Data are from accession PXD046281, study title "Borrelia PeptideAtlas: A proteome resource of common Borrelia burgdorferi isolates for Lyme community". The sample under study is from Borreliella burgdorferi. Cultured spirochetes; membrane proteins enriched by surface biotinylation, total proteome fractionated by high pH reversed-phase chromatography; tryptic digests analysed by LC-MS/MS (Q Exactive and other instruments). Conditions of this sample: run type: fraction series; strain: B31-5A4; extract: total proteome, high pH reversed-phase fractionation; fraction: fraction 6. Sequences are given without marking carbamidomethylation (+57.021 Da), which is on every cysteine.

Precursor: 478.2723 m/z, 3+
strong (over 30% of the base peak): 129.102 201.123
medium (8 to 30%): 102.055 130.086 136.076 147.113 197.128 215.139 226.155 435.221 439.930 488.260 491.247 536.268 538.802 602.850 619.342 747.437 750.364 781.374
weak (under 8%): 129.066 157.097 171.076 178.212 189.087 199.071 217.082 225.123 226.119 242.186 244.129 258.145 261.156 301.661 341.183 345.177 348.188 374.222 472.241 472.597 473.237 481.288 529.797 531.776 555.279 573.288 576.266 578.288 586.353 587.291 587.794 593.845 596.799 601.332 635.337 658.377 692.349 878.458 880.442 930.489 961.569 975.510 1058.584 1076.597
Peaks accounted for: -
Peptide candidates: not identified